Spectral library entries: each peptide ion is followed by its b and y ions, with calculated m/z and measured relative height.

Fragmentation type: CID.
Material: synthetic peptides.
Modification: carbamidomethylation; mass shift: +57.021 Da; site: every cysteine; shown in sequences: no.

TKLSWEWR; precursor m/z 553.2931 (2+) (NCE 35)
175.119(0.03) <y1>
230.150(0.21) <b2>
308.676(0.03) <b5^2>
343.234(0.16) <b3>
361.198(0.29) <y2>
373.198(0.01) <b6^2>
430.266(0.06) <b4>
438.722(0.02) <y6^2>
466.237(0.02) <b7^2>
490.241(0.08) <y3>
502.769(0.13) <y7^2>
616.345(0.04) <b5>
676.320(0.16) <y4>
745.388(0.18) <b6>
763.352(0.59) <y5>
876.436(1.00) <y6>
931.467(0.04) <b7>

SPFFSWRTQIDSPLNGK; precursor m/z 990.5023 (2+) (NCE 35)
318.177(0.04) <y3>
332.160(0.01) <b3>
431.261(0.02) <y4>
479.229(0.02) <b4>
528.314(0.16) <y5>
566.261(0.02) <b5>
614.836(0.02) <y11^2>
615.346(0.47) <y6>
683.333(0.02) <b11^2>
707.875(0.01) <y12^2>
730.373(0.12) <y7>
751.392(0.04) <y13^2>
752.340(0.02) <b6>
775.375(0.02) <b13^2>
824.926(0.08) <y14^2>
831.917(0.01) <b14^2>
843.457(0.07) <y8>
888.939(0.07) <b15^2>
898.460(0.10) <y15^2>
908.441(0.14) <b7>
917.450(0.11) <b16^2>
946.986(0.15) <y16^2>
971.516(0.12) <y9>
1009.489(0.03) <b8>
1072.563(0.06) <y10>
1137.548(0.12) <b9>
1228.664(0.04) <y11>
1250.632(0.20) <b10>
1365.659(1.00) <b11>
1414.744(0.04) <y12>
1452.691(0.22) <b12>
1501.776(0.06) <y13>
1549.743(0.01) <b13>
1648.844(0.03) <y14>
1662.828(0.09) <b14>
1776.870(0.03) <b15>
1833.892(0.03) <b16>

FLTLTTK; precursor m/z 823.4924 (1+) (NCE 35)
248.160(0.06) <y2>
261.160(0.08) <b2>
349.208(0.68) <y3>
362.207(0.39) <b3>
462.292(0.44) <y4>
475.292(0.13) <b4>
563.340(1.00) <y5>
576.339(0.36) <b5>
676.424(0.16) <y6>
677.387(0.20) <b6>

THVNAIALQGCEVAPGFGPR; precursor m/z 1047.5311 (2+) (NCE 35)
329.193(0.03) <y3>
338.182(0.04) <b3>
452.225(0.03) <b4>
476.262(0.02) <y4>
523.262(0.11) <b5>
533.283(0.03) <y5>
630.336(1.00) <y6>
636.346(0.22) <b6>
637.801(0.06) <y12^2>
701.373(0.51) <y7>
707.383(0.19) <b7>
800.441(0.12) <y8>
820.468(0.29) <b8>
821.922(0.10) <y16^2>
929.484(0.10) <y9>
948.526(0.38) <b9>
997.007(0.02) <y19^2>
1005.548(0.08) <b10>
1089.515(0.13) <y10>
1146.536(0.69) <y11>
1165.578(0.05) <b11>
1274.595(0.44) <y12>
1294.621(0.09) <b12>
1387.679(0.38) <y13>
1393.689(0.39) <b13>
1458.716(0.65) <y14>
1464.726(0.83) <b14>
1561.779(0.01) <b15>
1571.800(0.16) <y15>
1642.837(0.07) <y16>
1756.880(0.14) <y17>
1765.869(0.07) <b17>
1822.891(0.02) <b18>
1855.948(0.07) <y18>

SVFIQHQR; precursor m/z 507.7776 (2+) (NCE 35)
175.119(0.03) <y1>
187.108(0.06) <b2>
284.651(0.02) <y4^2>
303.178(0.13) <y2>
334.176(0.18) <b3>
341.193(0.05) <y5^2>
414.727(1.00) <y6^2>
440.236(0.23) <y3>
447.260(0.05) <b4>
464.262(0.05) <y7^2>
568.295(0.35) <y4>
575.319(0.01) <b5>
681.379(0.21) <y5>
712.378(0.08) <b6>
828.448(0.24) <y6>
840.436(0.03) <b7>

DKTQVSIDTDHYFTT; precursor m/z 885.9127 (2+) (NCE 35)
345.177(0.04) <b3>
368.182(0.02) <y3>
444.227(0.02) <b8^2>
473.235(0.04) <b4>
531.245(0.04) <y4>
556.748(0.03) <y9^2>
572.304(0.24) <b5>
620.794(0.14) <b11^2>
649.799(0.02) <y11^2>
659.336(0.08) <b6>
668.304(0.22) <y5>
702.326(0.52) <b12^2>
713.828(0.02) <y12^2>
764.352(0.03) <y13^2>
772.420(0.23) <b7>
775.860(1.00) <b13^2>
783.331(0.10) <y6>
826.384(0.93) <b14^2>
828.399(0.42) <y14^2>
887.447(0.03) <b8>
988.495(0.06) <b9>
999.405(0.48) <y8>
1103.521(0.24) <b10>
1112.490(0.17) <y9>
1199.521(0.94) <y10>
1240.580(0.26) <b11>
1298.590(0.25) <y11>
1403.644(0.17) <b12>
1426.649(0.07) <y12>
1527.696(0.22) <y13>
1550.712(0.05) <b13>

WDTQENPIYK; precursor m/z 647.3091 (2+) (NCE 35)
302.114(0.34) <b2>
310.176(0.29) <y2>
403.161(0.17) <b3>
496.756(0.29) <y8^2>
520.313(0.74) <y4>
531.220(0.11) <b4>
634.356(0.69) <y5>
660.262(0.11) <b5>
763.398(0.57) <y6>
774.305(0.17) <b6>
891.457(0.34) <y7>
984.442(0.20) <b8>
992.505(1.00) <y8>
1107.532(0.14) <y9>
1147.505(0.23) <b9>

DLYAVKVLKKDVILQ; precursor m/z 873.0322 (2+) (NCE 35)
260.160(0.02) <y2>
392.182(0.07) <b3>
463.219(0.11) <b4>
562.287(0.08) <b5>
592.392(0.01) <y10^2>
637.379(0.01) <b11^2>
641.926(0.01) <y11^2>
677.445(0.03) <y12^2>
686.914(0.10) <b12^2>
690.382(0.01) <b6>
715.435(0.08) <y6>
743.456(0.43) <b13^2>
758.977(0.03) <y13^2>
789.451(0.12) <b7>
799.998(1.00) <b14^2>
815.519(0.08) <y14^2>
843.530(0.10) <y7>
902.535(0.10) <b8>
956.614(0.10) <y8>
1030.630(0.04) <b9>
1055.682(0.11) <y9>
1158.724(0.04) <b10>
1183.777(0.10) <y10>
1273.751(0.04) <b11>
1282.846(0.03) <y11>
1372.820(0.07) <b12>
1485.904(0.08) <b13>
1598.988(0.02) <b14>

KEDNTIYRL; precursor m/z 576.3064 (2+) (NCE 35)
258.145(0.08) <b2>
288.203(0.10) <y2>
294.635(0.02) <b5^2>
373.172(0.31) <b3>
451.266(0.39) <y3>
487.215(0.03) <b4>
510.759(0.31) <b8^2>
564.350(0.31) <y4>
588.262(0.02) <b5>
665.398(0.29) <y5>
701.346(0.10) <b6>
779.441(0.68) <y6>
864.410(0.07) <b7>
894.468(0.81) <y7>
1023.511(1.00) <y8>